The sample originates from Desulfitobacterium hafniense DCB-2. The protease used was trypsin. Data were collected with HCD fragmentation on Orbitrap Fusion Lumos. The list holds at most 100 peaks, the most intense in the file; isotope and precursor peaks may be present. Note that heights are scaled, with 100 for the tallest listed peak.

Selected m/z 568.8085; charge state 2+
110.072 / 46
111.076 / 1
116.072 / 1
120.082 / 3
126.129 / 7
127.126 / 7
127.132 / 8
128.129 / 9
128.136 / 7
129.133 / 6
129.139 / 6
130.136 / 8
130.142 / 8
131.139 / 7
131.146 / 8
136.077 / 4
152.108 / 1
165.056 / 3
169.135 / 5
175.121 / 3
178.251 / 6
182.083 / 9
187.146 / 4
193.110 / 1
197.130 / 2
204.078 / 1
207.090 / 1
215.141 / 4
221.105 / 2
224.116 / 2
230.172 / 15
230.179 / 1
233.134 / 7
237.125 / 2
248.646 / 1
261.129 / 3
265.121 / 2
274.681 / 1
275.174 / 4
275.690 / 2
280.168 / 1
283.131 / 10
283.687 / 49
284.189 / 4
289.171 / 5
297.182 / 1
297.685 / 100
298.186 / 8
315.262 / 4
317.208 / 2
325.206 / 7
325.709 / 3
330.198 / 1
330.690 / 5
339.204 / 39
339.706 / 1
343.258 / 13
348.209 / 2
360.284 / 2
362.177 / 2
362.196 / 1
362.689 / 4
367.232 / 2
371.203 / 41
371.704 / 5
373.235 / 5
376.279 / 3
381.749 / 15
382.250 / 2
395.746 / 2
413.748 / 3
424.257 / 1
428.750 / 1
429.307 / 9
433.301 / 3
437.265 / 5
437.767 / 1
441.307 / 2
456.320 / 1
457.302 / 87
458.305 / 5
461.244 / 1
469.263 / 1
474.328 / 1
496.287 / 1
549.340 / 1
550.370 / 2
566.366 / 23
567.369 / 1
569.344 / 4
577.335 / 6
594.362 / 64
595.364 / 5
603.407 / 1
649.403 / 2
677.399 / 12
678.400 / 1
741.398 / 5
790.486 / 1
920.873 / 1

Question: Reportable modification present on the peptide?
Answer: Yes; a TMT 6/10/11-plex tag on the N-terminus and oxidation on M4.

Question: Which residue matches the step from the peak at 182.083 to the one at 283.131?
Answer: The observed gap, 101.048, agrees with the residue mass of threonine (T), 101.048.

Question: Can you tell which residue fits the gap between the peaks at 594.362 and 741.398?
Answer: Difference 147.036, in line with methionine (M) with oxidation (residue mass 147.035).

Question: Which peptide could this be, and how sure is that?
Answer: (+229.16)-LNHM(+15.99)ITY
Estimated probability: 0.99
Could also be: nothing close

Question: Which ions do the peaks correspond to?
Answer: 110.072: imm H | 111.076: imm H isotope | 126.129: tag reporter | 127.126: tag reporter | 127.132: tag reporter | 128.129: tag reporter | 128.136: tag reporter | 129.133: tag reporter | 129.139: tag reporter | 130.136: tag reporter | 130.142: tag reporter | 131.139: tag reporter | 131.146: tag reporter | 136.077: imm Y | 182.083: y1 | 187.146: IT-CO internal | 197.130: IT-H2O internal | 215.141: IT internal | 230.172: whole tag | 233.134: M(+15.99)I-CO internal | 261.129: M(+15.99)I internal | 265.121: y2-H2O | 283.131: y2 | 315.262: a1 | 343.258: b1 | 362.177: M(+15.99)IT internal | 362.196: b4-H2O^2 | 362.689: b4-NH3^2 | 371.203: b4^2 | 371.704: b4^2 isotope | 429.307: a2 | 457.302: b2 | 458.305: b2 isotope | 469.263: b6-H2O^2 | 566.366: a3 | 567.369: a3 isotope | 577.335: b3-NH3 | 594.362: b3 | 595.364: b3 isotope | 677.399: b4-CH4SO | 678.400: b4-CH4SO isotope | 741.398: b4 | 790.486: b5-CH4SO

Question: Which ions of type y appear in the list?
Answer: y1 and y2.

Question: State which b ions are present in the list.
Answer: b1, b2, b3 and b4.

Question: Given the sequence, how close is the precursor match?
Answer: Against the calculated m/z of 568.8022, the error is +11.1 ppm.